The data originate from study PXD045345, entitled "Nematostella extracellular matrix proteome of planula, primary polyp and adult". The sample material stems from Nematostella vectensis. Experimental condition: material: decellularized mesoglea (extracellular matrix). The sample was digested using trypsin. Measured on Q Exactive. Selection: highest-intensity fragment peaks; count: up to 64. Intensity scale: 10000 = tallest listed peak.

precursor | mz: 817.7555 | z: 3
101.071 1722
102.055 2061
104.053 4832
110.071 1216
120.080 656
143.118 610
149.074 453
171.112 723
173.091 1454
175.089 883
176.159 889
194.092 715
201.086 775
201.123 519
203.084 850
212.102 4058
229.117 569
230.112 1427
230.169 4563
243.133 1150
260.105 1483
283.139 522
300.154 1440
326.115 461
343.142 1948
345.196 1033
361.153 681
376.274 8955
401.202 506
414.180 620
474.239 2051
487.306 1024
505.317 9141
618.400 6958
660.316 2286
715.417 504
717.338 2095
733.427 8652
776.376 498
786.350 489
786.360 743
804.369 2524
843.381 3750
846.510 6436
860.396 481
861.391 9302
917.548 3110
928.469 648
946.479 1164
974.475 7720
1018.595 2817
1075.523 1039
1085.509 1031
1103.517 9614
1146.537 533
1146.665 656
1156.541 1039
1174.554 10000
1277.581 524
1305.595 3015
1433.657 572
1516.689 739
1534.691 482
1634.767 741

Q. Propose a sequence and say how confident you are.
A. (tmt)-DEWGSGLEAMQTALDLEK(tmt) - 0.99

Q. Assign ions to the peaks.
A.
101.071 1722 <immonium Q>
102.055 2061 <immonium E>
104.053 4832 <immonium M>
110.071 1216 <unknown>
120.080 656 <unknown>
143.118 610 <internal GL-CO>
149.074 453 <unknown>
171.112 723 <internal GL>
173.091 1454 <internal TA>
175.089 883 <internal AM-CO>
176.159 889 <unknown>
194.092 715 <unknown>
201.086 775 <internal EA>
201.123 519 <internal LD-CO>
203.084 850 <internal AM>
212.102 4058 <internal QT-H2O>
229.117 569 <internal LD>
230.112 1427 <internal QT>
230.169 4563 <whole tag>
243.133 1150 <internal LE>
260.105 1483 <internal MQ>
283.139 522 <unknown>
300.154 1440 <internal GLE>
326.115 461 <unknown>
343.142 1948 <internal MQT-H2O>
345.196 1033 <b(1)>
361.153 681 <internal MQT>
376.274 8955 <y(1)>
401.202 506 <internal TALD>
414.180 620 <unknown>
474.239 2051 <b(2)>
487.306 1024 <y(2)-H2O>
505.317 9141 <y(2)>
618.400 6958 <y(3)>
660.316 2286 <b(3)>
715.417 504 <y(4)-H2O>
717.338 2095 <b(4)>
733.427 8652 <y(4)>
776.376 498 <a(5)>
786.350 489 <unknown>
786.360 743 <b(5)-H2O>
804.369 2524 <b(5)>
843.381 3750 <b(6)-H2O>
846.510 6436 <y(5)>
860.396 481 <unknown>
861.391 9302 <b(6)>
917.548 3110 <y(6)>
928.469 648 <unknown>
946.479 1164 <a(7)>
974.475 7720 <b(7)>
1018.595 2817 <y(7)>
1075.523 1039 <a(8)>
1085.509 1031 <b(8)-H2O>
1103.517 9614 <b(8)>
1146.537 533 <unknown>
1146.665 656 <unknown>
1156.541 1039 <b(9)-H2O>
1174.554 10000 <b(9)>
1277.581 524 <unknown>
1305.595 3015 <b(10)>
1433.657 572 <b(11)>
1516.689 739 <b(12)-H2O>
1534.691 482 <b(12)>
1634.767 741 <unknown>

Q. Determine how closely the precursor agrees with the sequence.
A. Using the theoretical m/z of 817.7541, one obtains an error of +1.7 ppm.

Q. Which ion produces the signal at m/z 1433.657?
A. The peak at m/z 1433.657 is b(11): the first 11 residues (DEWGSGLEAMQ), charge 1+.

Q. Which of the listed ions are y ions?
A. y1, y2, y3, y4, y5, y6 and y7.

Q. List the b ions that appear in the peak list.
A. b1, b2, b3, b4, b5, b6, b7, b8, b9, b10, b11 and b12.